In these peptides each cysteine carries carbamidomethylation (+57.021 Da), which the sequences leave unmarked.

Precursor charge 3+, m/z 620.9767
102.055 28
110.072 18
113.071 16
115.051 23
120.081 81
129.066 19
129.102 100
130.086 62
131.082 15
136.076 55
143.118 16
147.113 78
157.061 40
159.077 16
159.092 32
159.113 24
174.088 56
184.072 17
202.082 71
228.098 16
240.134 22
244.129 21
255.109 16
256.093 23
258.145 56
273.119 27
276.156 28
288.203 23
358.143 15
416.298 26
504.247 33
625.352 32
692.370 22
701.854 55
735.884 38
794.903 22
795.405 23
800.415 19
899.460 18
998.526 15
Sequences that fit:
* NSASVGIIQRDESPMEK	probable, 90%
Modifications: none; Explained intensity: 58%; Backbone bonds with an ion: 6 of 16; From protein: Glycerol-3-phosphate acyltransferase 3 (Gpat3, Q8C0N2); Protein's organism: Mus musculus; Neutral mass: 1859.908 Da; Residues whose order the peaks leave open: N1-S2, S4-V5, G6-S13, P14-M15
Interpreted peaks:
imm E	102.055
y1-H2O	129.102
y1-NH3	130.086
int. SA-CO	131.082
y1	147.113
int. SA	159.077
a2	174.088
b2-H2O	184.072
b2	202.082
int. SVG	244.129
b3-H2O	255.109
b3-NH3	256.093
y2-H2O	258.145
b3	273.119
y2	276.156
int. PME	358.143
y4	504.247
y12^2+	701.854
y14^2+	794.903
y14^2+ M+1	795.405

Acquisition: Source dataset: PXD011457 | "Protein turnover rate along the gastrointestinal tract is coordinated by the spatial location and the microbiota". Origin (species): Mus musculus. Digestion was done with trypsin. Fragmentation: HCD.